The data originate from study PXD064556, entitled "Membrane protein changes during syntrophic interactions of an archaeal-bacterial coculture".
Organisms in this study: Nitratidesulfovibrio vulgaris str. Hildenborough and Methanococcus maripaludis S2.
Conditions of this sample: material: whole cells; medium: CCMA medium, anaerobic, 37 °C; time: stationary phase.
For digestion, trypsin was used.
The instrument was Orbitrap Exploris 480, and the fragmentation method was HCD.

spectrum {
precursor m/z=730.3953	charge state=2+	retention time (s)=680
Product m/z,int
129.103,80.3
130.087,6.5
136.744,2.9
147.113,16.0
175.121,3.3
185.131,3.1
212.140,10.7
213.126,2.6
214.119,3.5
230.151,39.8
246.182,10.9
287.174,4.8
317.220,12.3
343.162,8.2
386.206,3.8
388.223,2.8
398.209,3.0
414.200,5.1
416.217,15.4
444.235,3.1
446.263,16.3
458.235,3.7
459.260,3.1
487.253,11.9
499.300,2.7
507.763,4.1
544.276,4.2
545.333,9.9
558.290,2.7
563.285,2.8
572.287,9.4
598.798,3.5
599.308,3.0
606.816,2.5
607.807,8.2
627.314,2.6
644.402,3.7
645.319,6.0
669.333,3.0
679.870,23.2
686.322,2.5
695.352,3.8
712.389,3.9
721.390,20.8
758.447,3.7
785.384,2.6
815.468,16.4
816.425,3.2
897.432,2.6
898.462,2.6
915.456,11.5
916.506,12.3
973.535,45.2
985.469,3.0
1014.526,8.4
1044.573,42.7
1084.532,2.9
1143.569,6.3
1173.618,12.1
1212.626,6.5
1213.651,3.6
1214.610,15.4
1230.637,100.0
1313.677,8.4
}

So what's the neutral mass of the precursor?
A neutral mass of 1458.776 Da follows from (m/z − 1.00728) × 2.

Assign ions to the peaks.
147.113 y_1 +K | 246.182 y_2 +V | 317.220 y_3 +A | 446.263 y_4 +E | 545.333 y_5 +V | 644.402 y_6 +V | 758.447 y_7 +N | 815.468 y_8 +G | 916.506 y_9 +T | 973.535 y_10 +G | 1044.573 y_11 +A | 1173.618 y_12 +E | 1230.637 y_13 +G | 679.870 y_14++ +K | 230.151 b_2 +TK | 287.174 b_3 +G | 416.217 b_4 +E | 487.253 b_5 +A | 544.276 b_6 +G | 645.319 b_7 +T | 915.456 b_10 +GNV | 458.235 b_10++ | 1014.526 b_11 +V | 507.763 b_11++ | 1143.569 b_12 +E | 572.287 b_12++ | 1214.610 b_13 +A | 607.807 b_13++ | 1313.677 b_14 +V | 129.103 y_1-H2O | 130.087 y_1-NH3 | 1212.626 y_13-H2O | 606.816 y_13-H2O++ | 212.140 b_2-H2O | 213.126 b_2-NH3 | 398.209 b_4-H2O | 627.314 b_7-H2O | 343.162 b_8-NH3++ | 563.285 b_12-H2O++ | 598.798 b_13-H2O++ | 388.223 a_4 | 459.260 a_5 | 721.390 precursor-H2O++ | 214.119 internal NV | 386.206 internal KGEA

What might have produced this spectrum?
TKGEAGTGNVVEAVK (prob. 99%)

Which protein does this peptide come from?
Pyridoxal 5'-phosphate synthase subunit PdxS (pdxS, Q6M115, Methanococcus maripaludis), residues 148 to 162.

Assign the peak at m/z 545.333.
The peak at m/z 545.333 is the ion y_5, which here means the last 5 residues (VEAVK), charge 1+.

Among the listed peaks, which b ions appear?
b2, b3, b4, b5, b6, b7, b10, b11, b12, b13 and b14.

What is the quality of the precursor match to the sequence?
By calculation the m/z is 730.3912, which means an error of +5.6 ppm.